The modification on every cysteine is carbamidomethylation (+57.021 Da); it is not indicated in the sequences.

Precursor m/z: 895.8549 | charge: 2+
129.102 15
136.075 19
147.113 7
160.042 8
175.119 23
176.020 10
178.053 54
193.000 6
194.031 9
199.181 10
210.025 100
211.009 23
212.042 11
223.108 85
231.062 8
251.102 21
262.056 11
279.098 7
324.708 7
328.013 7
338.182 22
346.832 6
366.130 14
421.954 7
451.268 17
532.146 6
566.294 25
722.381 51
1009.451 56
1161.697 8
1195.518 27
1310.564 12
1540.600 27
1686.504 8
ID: SYDDDGEN(deam)GDGVDLYR
ID confidence: fairly high, 90%
Modified residues: deamidation on N8; Precursor error: +2.1 ppm; Backbone bonds with an ion: 10 of 15; Protein match: 23.6 kDa heat shock protein, mitochondrial (HSP23.6, Q96331); Protein positions: 39-54
Annotated peaks:
223.108 → a2+
1009.451 → y9+
722.381 → y6+
1540.600 → y14+
1195.518 → y11+
566.294 → y4+
175.119 → y1+
338.182 → y2+
251.102 → b2+
136.075 → imm. Y
451.268 → y3+
366.130 → b3+
1310.564 → y12+
231.062 → internal DD
279.098 → internal YD

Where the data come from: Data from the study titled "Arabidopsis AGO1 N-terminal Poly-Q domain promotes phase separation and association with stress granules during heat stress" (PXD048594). Sample species: Arabidopsis thaliana. GFP-AGO1 was immunoprecipitated from Arabidopsis seedlings after 1 h heat stress at 37°C and its interacting proteins were identified by mass spectrometry. Enrichment was measured against Col-0 and GFP-only control IPs. Recorded for this sample: material: seedlings, GFP immunoprecipitate. The proteins had been digested by trypsin. The mass spectrometer used for acquisition was Q Exactive Plus.